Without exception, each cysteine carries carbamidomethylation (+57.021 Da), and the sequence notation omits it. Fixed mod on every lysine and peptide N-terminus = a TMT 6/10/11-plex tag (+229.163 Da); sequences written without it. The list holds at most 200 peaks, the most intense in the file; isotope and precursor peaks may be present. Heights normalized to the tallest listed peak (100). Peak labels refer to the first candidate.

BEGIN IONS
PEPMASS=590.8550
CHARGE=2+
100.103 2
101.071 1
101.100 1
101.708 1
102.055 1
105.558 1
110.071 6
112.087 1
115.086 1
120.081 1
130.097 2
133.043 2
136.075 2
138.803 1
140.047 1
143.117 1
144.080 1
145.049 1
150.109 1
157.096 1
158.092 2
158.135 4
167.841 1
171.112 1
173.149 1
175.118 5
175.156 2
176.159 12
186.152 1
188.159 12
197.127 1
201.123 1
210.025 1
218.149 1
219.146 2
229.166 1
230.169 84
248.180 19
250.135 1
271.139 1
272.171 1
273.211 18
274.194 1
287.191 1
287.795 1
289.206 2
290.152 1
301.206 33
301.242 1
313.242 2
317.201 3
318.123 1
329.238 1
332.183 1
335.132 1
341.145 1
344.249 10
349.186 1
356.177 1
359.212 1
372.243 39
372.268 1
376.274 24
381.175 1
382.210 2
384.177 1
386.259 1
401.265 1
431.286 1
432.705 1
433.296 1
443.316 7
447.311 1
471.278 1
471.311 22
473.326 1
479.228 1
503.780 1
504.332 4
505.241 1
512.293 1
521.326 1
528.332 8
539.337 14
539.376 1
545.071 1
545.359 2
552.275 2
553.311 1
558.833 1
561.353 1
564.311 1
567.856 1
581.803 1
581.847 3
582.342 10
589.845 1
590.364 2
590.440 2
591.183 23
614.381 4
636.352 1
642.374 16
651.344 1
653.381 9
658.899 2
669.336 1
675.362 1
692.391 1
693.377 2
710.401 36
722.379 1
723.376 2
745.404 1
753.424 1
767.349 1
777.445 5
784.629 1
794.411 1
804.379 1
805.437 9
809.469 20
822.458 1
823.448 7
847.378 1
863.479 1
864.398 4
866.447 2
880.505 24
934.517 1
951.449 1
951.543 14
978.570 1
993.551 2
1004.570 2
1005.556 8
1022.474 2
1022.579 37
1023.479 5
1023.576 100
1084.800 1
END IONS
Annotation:
  376.274 y1 +K
  539.337 y2 +Y
  653.381 y3 +N
  710.401 y4 +G
  809.469 y5 +V
  880.505 y6 +A
  301.206 b1 +A
  372.243 b2 +A
  471.311 b3 +V
  528.332 b4 +G
  642.374 b5 +N
  805.437 b6 +Y
  521.326 y2-H2O
  636.352 y3-NH3
  692.391 y4-H2O
  693.377 y4-NH3
  863.479 y6-NH3
  273.211 a1
  344.249 a2
  443.316 a3
  614.381 a5
  777.445 a6
  581.847 parent-H2O++
  582.342 parent-NH3++
  143.117 AV-CO internal
  157.096 VG internal
  171.112 AV internal
  271.139 VGN internal
  335.132 GNY internal
  136.075 immonium Y
  230.169 tag ion
Candidate: AAVGNYK (probable)
Chemical formula: C48[13C]8H91N11[15N]2O14
Calculated mass: 1179.7018 Da
Backbone bonds with an ion: 6 of 6
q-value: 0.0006
Protein: Intraflagellar transport protein 56 (NEMVEDRAFT_v1g141906, A7T1L6)
Protein positions: 106-112
Species: Nematostella vectensis
Order taken from the database: none

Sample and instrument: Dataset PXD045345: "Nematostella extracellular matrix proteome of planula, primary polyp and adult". This one is from Nematostella vectensis. The sample: material: decellularized mesoglea (extracellular matrix). Digestion enzyme: trypsin. Spectra from Q Exactive.